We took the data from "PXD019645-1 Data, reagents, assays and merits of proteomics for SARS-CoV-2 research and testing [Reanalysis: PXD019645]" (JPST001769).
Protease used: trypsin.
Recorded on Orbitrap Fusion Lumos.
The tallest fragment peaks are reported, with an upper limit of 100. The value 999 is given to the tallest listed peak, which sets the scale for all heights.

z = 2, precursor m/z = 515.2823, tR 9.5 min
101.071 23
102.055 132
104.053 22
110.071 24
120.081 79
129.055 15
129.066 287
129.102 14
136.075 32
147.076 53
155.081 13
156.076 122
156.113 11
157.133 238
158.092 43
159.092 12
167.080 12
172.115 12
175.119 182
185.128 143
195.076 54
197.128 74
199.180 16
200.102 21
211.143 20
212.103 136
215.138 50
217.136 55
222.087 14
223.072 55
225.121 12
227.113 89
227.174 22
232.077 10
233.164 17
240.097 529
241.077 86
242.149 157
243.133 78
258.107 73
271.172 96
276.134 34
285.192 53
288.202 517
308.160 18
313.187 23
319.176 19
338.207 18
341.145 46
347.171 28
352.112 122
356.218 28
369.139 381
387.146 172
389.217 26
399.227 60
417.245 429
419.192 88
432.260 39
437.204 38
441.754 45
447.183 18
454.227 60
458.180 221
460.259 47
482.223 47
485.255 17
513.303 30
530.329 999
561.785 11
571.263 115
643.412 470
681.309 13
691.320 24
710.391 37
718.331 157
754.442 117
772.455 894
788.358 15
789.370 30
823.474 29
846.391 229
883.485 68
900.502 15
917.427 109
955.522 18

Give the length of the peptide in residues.
8 amino acid residues.

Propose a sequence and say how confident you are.
EQEILELR, fairly high, 90%; or EQELLELR, very low, 10%
The I/L forms fit the peaks equally well.

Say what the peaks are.
imm(Q) (101.071) | a1 (102.055) | y1-NH3 (158.092) | y1 (175.119) | int(IL-CO) (199.180) | int(EI-CO) (215.138) | int(EI-H2O) (225.121) | int(IL) (227.174) | b2-H2O (240.097) | int(EI) (243.133) | b2 (258.107) | y2 (288.202) | int(EIL-H2O) (338.207) | int(EIL) (356.218) | b3-H2O (369.139) | b3 (387.146) | y3 (417.245) | y7-H2O²⁺ (441.754) | b4-H2O (482.223) | y4-NH3 (513.303) | y4 (530.329) | y5 (643.412) | y6-H2O (754.442) | y6 (772.455) | y7-NH3 (883.485)

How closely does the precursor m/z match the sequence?
Using the theoretical m/z of 515.2824, one obtains an error of -0.2 ppm.

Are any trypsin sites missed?
It has none.

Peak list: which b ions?
b2 and b3.